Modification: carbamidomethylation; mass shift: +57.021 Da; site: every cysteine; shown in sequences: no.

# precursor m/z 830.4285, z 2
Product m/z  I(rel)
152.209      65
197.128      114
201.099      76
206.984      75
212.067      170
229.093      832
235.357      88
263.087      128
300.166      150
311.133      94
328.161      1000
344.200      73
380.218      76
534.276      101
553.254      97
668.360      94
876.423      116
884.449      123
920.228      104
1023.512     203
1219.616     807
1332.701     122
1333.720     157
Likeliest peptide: NNVLPVFDNLMQQK
Match confidence: 0.90
Chemical formula: C73H118N20O22S
Calculated monoisotopic mass: 1658.8450 Da
Precursor error: -1.6 ppm
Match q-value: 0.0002
Protein: Cathepsin D (CTSD, P07339)
Location: 209-222
Observed mass: 1658.842 Da
Termini: one end was not made by the enzyme
Assignments:
197.128  internal PV
201.099  a2
212.067  b2-NH3
229.093  b2
300.166  a3
311.133  b3-NH3
328.161  b3
344.200  internal PVF
534.276  y4
876.423  y7
1023.512  y8
1219.616  y10
1332.701  y11

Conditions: Sample organism: Homo sapiens. Digestion: trypsin. For these measurements the instrument was Orbitrap Fusion Lumos.